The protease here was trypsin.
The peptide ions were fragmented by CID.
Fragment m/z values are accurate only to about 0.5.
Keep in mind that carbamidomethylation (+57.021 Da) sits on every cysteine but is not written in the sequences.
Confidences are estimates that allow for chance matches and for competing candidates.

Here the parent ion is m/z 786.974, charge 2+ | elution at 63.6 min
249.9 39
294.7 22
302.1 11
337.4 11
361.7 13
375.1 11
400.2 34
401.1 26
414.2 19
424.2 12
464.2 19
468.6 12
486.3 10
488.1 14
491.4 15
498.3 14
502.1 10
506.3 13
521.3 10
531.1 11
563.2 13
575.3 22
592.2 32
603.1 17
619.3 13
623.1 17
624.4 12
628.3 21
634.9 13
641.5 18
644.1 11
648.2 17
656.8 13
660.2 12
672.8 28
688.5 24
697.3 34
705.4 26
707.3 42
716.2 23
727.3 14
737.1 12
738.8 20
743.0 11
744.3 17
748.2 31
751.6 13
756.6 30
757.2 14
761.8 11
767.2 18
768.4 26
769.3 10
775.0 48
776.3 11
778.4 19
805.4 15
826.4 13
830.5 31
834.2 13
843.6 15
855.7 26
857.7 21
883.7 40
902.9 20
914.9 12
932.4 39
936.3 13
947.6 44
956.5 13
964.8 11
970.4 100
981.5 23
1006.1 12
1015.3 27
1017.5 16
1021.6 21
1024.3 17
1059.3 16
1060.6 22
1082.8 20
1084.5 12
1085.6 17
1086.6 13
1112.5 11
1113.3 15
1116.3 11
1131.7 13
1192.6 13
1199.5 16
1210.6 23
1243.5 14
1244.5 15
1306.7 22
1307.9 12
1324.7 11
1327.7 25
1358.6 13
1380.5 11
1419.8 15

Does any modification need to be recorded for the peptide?
Yes. Mods: a heavy SILAC label on K14.

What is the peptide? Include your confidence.
TLNLAQNLLTQLPK(+6) (confidence 0.99)

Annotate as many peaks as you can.
932.4,y8
592.2,y5
705.4,y6
981.5,b9
1210.6,b11
1060.6,y9
1306.7,b12-17
414.2,a4
491.4,y4
1358.6,y12
1131.7,y10
1192.6,b11-18
624.4,b6-17
424.2,b4-18
1307.9,b12-17 iso1

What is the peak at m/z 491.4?
Peak at m/z 491.4, assigned y4: the last 4 residues (QLPK), charge 1+.